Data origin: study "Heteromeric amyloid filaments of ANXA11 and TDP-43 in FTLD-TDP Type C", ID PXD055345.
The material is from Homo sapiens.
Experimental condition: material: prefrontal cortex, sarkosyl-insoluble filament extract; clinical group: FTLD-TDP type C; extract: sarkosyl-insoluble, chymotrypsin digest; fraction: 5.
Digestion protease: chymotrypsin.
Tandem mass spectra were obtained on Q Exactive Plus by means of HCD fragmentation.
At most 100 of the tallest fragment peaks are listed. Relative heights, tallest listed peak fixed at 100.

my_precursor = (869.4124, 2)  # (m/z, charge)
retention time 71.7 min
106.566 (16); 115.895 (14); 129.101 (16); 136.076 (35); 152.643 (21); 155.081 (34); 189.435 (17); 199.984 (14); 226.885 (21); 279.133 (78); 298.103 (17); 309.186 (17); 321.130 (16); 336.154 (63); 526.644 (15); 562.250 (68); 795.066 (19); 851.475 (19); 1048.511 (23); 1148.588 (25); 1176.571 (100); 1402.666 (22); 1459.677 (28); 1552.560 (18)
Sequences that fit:
* YIDC(+57.02)IRQVQPEGPY [probable]
Molecular formula: C77H116N20O24S
Precursor error: -5.2 ppm
Matched intensity: 63%
Measured neutral mass: 1736.810 Da
Identified fragments:
- y2, 279.133
- y3, 336.154
- y5, 562.250
- b8, 1048.511
- b9, 1176.571
- b11, 1402.666
- b12, 1459.677
- internal GP, 155.081
- immonium Y, 136.076